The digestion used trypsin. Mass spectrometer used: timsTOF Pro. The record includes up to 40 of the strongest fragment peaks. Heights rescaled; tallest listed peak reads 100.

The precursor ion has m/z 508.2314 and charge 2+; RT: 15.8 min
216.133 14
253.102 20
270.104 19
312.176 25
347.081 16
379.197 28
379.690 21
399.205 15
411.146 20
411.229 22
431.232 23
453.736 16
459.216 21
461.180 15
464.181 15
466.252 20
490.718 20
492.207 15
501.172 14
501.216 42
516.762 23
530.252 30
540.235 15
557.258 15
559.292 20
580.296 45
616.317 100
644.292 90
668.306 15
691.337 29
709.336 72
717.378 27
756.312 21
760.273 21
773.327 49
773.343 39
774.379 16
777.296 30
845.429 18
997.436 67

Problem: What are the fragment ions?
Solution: 312.176 is y2 +HR | 459.216 is y3 +M(ox) | 530.252 is y4 +A | 644.292 is y5 +N | 773.343 is y6 +E | 557.258 is b5 | 466.252 is y4-64 | 580.296 is y5-64 | 709.336 is y6-64 | 756.312 is y6-17 | 540.235 is b5-17

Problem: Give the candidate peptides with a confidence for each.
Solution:
1. ELENAM(ox)HR (90%)

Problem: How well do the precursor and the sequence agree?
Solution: The theoretical m/z is 508.2349, which gives an error of -6.9 ppm.